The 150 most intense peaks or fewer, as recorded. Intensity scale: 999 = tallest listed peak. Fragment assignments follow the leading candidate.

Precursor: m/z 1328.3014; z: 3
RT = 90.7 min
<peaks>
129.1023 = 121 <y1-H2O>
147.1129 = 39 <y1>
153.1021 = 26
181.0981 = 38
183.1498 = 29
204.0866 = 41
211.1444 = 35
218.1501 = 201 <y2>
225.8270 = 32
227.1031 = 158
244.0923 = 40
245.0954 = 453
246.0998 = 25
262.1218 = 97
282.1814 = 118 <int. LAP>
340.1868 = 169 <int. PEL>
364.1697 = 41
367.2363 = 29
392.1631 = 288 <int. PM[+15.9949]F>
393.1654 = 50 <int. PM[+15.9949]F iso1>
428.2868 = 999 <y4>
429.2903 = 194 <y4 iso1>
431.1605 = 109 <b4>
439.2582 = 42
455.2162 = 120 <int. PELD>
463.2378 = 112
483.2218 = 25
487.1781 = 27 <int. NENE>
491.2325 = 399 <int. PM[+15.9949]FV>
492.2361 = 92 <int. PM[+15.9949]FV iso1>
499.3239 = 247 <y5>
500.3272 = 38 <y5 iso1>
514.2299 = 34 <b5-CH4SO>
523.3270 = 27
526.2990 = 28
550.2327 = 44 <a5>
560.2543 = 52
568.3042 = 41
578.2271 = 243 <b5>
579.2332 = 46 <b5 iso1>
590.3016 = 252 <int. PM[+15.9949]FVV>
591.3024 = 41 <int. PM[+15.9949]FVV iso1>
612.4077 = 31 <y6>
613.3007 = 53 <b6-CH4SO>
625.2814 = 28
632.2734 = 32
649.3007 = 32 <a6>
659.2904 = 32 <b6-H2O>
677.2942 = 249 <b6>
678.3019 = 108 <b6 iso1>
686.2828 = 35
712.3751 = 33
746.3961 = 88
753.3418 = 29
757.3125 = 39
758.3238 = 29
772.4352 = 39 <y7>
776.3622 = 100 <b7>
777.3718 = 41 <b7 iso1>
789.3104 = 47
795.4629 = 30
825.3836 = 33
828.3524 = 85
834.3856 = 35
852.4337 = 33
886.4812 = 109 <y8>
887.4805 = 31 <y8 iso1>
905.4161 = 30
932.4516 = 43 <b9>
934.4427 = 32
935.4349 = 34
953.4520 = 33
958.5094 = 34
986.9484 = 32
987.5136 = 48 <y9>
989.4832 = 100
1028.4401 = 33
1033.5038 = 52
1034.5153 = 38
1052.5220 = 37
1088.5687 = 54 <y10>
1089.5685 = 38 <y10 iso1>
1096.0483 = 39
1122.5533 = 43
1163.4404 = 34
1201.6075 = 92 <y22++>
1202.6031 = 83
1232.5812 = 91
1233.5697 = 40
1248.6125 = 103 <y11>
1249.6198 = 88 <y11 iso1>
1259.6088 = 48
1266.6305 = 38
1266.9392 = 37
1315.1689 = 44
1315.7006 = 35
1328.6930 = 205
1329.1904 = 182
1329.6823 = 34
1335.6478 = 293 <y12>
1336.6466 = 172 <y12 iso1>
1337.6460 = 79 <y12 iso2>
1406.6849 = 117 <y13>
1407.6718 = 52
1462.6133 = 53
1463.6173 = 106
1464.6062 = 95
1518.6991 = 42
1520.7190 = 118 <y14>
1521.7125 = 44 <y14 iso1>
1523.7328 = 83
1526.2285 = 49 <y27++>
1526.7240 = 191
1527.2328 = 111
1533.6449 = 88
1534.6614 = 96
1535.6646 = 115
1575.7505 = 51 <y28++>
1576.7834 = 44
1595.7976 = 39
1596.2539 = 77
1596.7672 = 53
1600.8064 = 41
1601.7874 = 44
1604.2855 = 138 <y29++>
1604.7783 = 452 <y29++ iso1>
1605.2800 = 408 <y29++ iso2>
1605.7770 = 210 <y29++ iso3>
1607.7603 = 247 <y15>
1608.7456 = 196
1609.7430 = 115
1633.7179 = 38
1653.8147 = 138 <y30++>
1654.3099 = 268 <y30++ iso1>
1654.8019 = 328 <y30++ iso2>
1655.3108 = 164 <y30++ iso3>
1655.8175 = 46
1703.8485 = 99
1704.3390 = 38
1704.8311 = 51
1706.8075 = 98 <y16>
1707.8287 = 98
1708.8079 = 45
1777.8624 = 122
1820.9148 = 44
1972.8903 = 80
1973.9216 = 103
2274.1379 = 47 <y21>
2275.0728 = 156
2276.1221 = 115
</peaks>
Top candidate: DAPM[+15.9949]FVVGVNENEYKPELDIVSNASC[+57.0215]TTNC[+57.0215]LAPLAK
Assignment confidence: high, 99%
Other candidates: none found
Calculated monoisotopic mass: 3981.8798 Da | Precursor mass error: +0.6 ppm | Explained intensity: 59% | Bond coverage: 23 of 35 | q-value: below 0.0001 | Observed mass: 3981.882 Da | Order not fixed by the main ion series: D1-M4, N10-Y14, P16-I20, P33-L34

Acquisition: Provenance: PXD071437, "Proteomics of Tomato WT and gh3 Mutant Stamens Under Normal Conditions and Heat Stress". The sample material stems from Solanum lycopersicum. Experimental condition: strain: Micro-Tom; material: stamens from 10 mm floral buds. Digestion was done with trypsin. Acquisition instrument: Q Exactive.